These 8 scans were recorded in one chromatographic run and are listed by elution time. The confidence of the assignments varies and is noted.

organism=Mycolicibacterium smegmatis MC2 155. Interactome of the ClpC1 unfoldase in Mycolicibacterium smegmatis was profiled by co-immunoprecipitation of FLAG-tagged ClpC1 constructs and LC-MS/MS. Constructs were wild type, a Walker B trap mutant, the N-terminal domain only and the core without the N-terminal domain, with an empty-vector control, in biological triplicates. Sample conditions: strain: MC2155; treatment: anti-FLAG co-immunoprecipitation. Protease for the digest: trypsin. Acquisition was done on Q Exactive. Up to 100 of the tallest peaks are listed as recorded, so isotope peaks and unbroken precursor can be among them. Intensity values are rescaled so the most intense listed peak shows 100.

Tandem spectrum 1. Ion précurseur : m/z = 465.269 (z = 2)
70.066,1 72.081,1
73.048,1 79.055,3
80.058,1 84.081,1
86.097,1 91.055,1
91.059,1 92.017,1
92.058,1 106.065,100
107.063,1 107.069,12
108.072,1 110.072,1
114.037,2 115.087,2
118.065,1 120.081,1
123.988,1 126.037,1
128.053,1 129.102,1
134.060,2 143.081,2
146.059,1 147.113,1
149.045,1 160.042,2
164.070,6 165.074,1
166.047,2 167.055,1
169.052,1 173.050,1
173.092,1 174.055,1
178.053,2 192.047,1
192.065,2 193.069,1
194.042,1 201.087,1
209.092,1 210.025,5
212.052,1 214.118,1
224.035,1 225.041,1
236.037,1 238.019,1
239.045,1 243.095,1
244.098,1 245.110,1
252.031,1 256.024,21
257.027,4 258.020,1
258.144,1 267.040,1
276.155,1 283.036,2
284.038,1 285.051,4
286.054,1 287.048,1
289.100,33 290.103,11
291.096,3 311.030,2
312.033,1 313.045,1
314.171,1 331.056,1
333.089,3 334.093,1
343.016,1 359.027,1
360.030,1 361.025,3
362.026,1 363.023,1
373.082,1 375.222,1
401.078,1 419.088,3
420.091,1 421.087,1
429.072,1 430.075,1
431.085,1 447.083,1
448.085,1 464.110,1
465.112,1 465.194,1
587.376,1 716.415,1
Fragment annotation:
ion	m/z
imm. V	72.081
imm. K-NH3	84.081
imm. L/I	86.097
a2	115.087
y1-H2O	129.102
b2	143.081
y1	147.113
b3	214.118
y2-H2O	258.144
y2	276.155
y3	375.222
y5	587.376
y6	716.415
Candidates: {"AAAELVVEK": "tentative"}
Measured neutral mass: 928.523 Da

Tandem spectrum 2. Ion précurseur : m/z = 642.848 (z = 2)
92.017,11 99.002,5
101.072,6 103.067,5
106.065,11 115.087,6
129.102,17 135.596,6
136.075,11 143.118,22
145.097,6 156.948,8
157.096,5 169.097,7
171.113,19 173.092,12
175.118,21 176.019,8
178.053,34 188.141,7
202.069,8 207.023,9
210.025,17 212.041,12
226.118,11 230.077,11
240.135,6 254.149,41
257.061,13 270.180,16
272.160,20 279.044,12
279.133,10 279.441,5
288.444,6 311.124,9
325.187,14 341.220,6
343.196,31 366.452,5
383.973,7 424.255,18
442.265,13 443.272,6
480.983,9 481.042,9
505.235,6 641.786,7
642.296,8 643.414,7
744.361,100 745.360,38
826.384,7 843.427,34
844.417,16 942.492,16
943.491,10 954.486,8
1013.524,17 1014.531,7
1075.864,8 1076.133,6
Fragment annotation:
ion	m/z
VA-CO internal	143.118
a2	145.097
PA internal	169.097
VA internal	171.113
b2	173.092
y1	175.118
PAA internal	240.135
b3-H2O	254.149
VAV internal	270.180
b3	272.160
b4-H2O	325.187
b4	343.196
b5-H2O	424.255
b5	442.265
b5 iso1	443.272
y5	505.235
y8	744.361
y8 iso1	745.360
y9	843.427
y10	942.492
y10 iso1	943.491
Candidates: {"ATVAVVPAAGSGER": "firm"}
Molecular formula: C54H93N17O19
Bond coverage: 7 of 13
Species: Mycolicibacterium smegmatis
Measured neutral mass: 1283.681 Da
Residues whose order the peaks leave open: A1-T2, P7-A9, G10-E13

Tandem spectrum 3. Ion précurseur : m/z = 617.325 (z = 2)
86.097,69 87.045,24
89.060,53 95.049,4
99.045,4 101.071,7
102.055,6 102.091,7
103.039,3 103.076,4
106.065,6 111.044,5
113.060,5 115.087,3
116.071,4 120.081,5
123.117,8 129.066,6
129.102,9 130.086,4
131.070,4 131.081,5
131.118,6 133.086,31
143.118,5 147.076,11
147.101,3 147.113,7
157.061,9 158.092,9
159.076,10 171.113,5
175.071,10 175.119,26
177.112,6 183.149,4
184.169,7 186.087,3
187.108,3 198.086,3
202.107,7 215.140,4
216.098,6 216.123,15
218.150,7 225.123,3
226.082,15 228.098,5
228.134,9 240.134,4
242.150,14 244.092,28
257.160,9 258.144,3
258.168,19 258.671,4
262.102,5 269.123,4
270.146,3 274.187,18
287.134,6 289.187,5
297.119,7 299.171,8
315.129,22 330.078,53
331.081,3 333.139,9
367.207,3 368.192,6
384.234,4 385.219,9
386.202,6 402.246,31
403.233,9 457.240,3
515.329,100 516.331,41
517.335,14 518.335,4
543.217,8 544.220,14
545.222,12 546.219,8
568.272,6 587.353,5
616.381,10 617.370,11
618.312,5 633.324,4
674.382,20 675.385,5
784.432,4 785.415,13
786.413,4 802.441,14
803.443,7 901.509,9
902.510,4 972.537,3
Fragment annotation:
ion	m/z
imm. L/I	86.097
imm. Q	101.071
y1-H2O	129.102
y1-NH3	130.086
a2	147.076
y1	147.113
b2-H2O	157.061
b2	175.071
y2	218.150
SAV-H2O internal	240.134
b3-H2O	244.092
SAV internal	258.144
b3	262.102
QSA-H2O internal	269.123
QSA internal	287.134
y3	289.187
AVQ internal	299.171
b4-H2O	315.129
b4	333.139
y4-H2O	385.219
y4-NH3	386.202
y4	403.233
y6	587.353
y7	674.382
y7 iso1	675.385
y8-H2O	784.432
y8-NH3	785.415
y8-NH3 iso1	786.413
y8	802.441
y8 iso1	803.443
y9	901.509
y9 iso1	902.510
y10	972.537
Candidates: {"SSSAVQSALNAAK": "firm"}
Molecular formula: C50H88N16O20
Bond coverage: 10 of 12
Species: Mycolicibacterium smegmatis
Measured neutral mass: 1232.635 Da
Residues whose order the peaks leave open: A8-L9

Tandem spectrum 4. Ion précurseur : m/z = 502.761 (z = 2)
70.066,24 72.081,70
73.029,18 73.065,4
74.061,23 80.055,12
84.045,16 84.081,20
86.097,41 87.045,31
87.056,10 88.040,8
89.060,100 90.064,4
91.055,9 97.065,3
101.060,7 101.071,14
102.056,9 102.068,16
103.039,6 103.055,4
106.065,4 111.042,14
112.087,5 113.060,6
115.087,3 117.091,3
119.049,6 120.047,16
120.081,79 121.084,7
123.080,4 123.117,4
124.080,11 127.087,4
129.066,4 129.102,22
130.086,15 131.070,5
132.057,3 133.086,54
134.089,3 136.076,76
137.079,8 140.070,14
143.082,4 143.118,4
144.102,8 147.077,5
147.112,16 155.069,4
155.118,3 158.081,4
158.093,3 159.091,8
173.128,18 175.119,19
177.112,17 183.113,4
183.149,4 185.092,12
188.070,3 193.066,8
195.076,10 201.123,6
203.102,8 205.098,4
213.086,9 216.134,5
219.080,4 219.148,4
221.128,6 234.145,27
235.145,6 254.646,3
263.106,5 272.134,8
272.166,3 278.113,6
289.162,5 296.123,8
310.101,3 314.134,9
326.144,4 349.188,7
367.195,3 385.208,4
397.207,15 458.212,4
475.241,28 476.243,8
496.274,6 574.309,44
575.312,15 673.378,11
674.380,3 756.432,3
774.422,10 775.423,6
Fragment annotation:
ion	m/z
imm. V	72.081
imm. T	74.061
imm. E-H2O	84.045
imm. N	87.056
a1	102.056
imm. R-NH3	112.087
y1-NH3	158.093
imm. W	159.091
y1	175.119
a2	203.102
b2-H2O	213.086
y2-NH3	272.134
y2	289.162
b3-H2O	314.134
y3-NH3	458.212
y3	475.241
y3 iso1	476.243
y4	574.309
y4 iso1	575.312
y5	673.378
y5 iso1	674.380
y6	774.422
y6 iso1	775.423
Candidates: {"ETTVVWNR": "firm"}
Molecular formula: C44H69N13O14
Bond coverage: 6 of 7
Species: Mycolicibacterium smegmatis
Measured neutral mass: 1003.507 Da
Residues whose order the peaks leave open: E1-T2

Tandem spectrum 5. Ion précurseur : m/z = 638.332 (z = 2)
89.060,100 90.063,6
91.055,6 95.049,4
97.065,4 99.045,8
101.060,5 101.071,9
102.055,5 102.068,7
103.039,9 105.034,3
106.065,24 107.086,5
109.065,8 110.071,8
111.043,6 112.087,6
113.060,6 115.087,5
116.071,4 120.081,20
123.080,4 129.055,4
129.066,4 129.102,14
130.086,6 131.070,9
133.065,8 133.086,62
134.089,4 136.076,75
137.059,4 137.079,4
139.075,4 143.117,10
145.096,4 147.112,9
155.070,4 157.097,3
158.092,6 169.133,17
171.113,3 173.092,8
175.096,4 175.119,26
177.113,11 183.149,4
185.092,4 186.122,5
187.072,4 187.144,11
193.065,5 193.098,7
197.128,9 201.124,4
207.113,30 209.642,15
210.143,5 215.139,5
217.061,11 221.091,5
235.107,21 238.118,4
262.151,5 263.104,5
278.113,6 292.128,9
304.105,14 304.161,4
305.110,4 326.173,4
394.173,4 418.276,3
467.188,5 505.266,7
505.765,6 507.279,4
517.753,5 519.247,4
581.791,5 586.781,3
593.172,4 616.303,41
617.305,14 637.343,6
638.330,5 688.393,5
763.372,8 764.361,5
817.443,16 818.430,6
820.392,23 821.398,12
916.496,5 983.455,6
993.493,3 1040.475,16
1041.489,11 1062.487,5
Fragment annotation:
ion	m/z
imm. E	102.055
imm. R-NH3	112.087
imm. F	120.081
y1-NH3	158.092
y1	175.119
a2	235.107
b2	263.104
y9^2+	507.279
parent^2+	638.330
y6	688.393
y7	817.443
y8	916.496
Candidates: {"DFPVETTPLTR": "good"}
Molecular formula: C57H90N14O19
Bond coverage: 5 of 10
Measured neutral mass: 1274.649 Da
Residues whose order the peaks leave open: D1-F2, T6-T10
Probably mixed in: AYGYGFPSAGER, charge 2, m/z 637.79; its peaks: b3 292.128, y2 304.161, y5 519.247, y6 616.303, y7 763.372, y8 820.392, y9 983.455, y10 1040.475

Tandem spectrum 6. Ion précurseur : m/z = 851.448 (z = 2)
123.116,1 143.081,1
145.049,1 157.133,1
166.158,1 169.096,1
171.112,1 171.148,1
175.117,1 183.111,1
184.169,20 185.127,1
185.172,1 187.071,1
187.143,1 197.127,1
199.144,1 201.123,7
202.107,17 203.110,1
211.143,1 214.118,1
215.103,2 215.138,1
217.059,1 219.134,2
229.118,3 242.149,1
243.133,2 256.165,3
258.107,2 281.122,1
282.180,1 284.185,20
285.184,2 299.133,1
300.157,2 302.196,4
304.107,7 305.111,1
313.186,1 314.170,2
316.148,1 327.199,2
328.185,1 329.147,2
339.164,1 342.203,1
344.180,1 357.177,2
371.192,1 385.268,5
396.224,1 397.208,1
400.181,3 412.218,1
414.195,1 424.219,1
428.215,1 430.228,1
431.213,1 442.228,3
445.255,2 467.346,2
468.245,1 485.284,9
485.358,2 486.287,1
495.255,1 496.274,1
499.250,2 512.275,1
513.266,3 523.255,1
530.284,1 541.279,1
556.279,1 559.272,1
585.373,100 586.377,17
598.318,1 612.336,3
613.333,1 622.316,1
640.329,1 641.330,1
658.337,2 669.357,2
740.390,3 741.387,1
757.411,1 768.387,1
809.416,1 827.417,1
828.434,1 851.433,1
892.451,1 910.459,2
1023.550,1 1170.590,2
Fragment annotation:
ion	m/z
b2	143.081
y2-H2O	201.123
y2	219.134
b3	256.165
y3-H2O	316.148
b4	327.199
b5-H2O	424.219
b5	442.228
b6-H2O	495.255
b6	513.266
b7	612.336
b8	669.357
b9	740.390
b9 iso1	741.387
b10-H2O	809.416
b10	827.417
b11-H2O	910.459
b12-H2O	1023.550
b13	1170.590
Candidates: {"AAIADAVGASTLEVVDLS": "good"}
Molecular formula: C73H124N18O28
Bond coverage: 11 of 17
Species: Mycolicibacterium smegmatis
Measured neutral mass: 1700.881 Da
Residues whose order the peaks leave open: T11-E13, V14-D16, L17-S18

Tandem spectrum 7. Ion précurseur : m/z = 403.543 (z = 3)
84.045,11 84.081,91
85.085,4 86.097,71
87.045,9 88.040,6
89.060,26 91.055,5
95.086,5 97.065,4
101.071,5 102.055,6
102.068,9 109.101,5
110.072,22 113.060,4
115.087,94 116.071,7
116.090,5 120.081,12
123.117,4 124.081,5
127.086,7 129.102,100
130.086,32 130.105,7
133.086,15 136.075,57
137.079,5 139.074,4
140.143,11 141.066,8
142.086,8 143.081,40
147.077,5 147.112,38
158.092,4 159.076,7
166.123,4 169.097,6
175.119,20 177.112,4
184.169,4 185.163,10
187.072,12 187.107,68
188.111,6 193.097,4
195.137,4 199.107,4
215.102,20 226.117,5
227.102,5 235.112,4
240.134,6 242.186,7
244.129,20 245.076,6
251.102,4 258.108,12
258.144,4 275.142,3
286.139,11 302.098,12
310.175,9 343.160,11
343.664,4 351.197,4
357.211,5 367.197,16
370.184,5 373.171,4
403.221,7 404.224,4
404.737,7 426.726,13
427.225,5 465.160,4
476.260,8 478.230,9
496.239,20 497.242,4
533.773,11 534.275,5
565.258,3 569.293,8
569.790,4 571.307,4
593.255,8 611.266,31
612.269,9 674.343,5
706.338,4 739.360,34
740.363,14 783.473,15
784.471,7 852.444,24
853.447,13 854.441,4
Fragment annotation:
ion	m/z
imm. E-H2O	84.045
imm. K-NH3	84.081
imm. K-NH3 iso1	85.085
imm. L/I	86.097
imm. D	88.040
imm. E	102.055
a2	115.087
a2 iso1	116.090
y1-H2O	129.102
y1-NH3	130.086
y1-H2O iso1	130.105
imm. Y	136.075
imm. Y iso1	137.079
b2	143.081
y2-NH3^2+	147.077
y1	147.112
AD-CO internal	159.076
AD internal	187.072
DV-CO internal	187.107
DV-CO internal iso1	188.111
DV internal	215.102
LK internal	242.186
KD internal	244.129
DE internal	245.076
b3	258.108
ADV internal	286.139
DEG internal	302.098
y2	310.175
LKD internal	357.211
y3	367.197
y6^2+	370.184
KDE internal	373.171
y7^2+	426.726
y7^2+ iso1	427.225
DEGY internal	465.160
y8^2+	476.260
y4-H2O	478.230
y4	496.239
y4 iso1	497.242
y9^2+	533.773
y9^2+ iso1	534.275
y10^2+	569.293
y10^2+ iso1	569.790
y5-H2O	593.255
y5	611.266
y5 iso1	612.269
y6	739.360
y6 iso1	740.363
y7	852.444
y7 iso1	853.447
Candidates: {"AADVLKDEGYK": "firm"}
Molecular formula: C53H85N13O19
Bond coverage: 10 of 10
Species: Mycolicibacterium smegmatis
Measured neutral mass: 1207.607 Da
Residues whose order the peaks leave open: none

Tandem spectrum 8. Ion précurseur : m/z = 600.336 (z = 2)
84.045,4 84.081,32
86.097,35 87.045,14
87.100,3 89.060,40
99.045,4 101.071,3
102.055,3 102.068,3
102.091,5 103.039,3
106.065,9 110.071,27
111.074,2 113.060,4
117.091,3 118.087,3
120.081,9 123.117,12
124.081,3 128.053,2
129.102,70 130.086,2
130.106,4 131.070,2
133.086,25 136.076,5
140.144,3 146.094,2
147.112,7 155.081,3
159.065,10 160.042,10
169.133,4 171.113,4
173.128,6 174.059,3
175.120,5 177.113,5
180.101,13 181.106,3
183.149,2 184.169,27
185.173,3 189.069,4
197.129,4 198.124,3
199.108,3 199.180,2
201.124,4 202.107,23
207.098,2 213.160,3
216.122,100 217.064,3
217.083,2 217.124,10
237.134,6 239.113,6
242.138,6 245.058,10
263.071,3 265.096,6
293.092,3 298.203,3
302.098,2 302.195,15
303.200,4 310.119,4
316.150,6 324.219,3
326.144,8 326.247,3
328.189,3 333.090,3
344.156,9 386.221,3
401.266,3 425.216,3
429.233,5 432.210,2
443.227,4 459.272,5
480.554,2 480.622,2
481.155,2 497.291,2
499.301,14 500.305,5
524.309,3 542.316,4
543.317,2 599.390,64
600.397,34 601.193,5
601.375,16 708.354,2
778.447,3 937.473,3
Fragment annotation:
ion	m/z
imm. K-NH3	84.081
imm. L/I	86.097
imm. L/I iso1	87.100
imm. H	110.071
imm. H iso1	111.074
b2-H2O	198.124
b2-NH3	199.108
y2	207.098
y3-H2O	326.144
y3	344.156
y4-H2O	425.216
b4	432.210
y4	443.227
b9^2+	497.291
Candidates: {"SKTDVLIVHTS": "good"}
Molecular formula: C52H90N14O18
Bond coverage: 4 of 10
Species: Mycolicibacterium smegmatis
Measured neutral mass: 1198.657 Da
Residues whose order the peaks leave open: S1-D4, V5-I7, T10-S11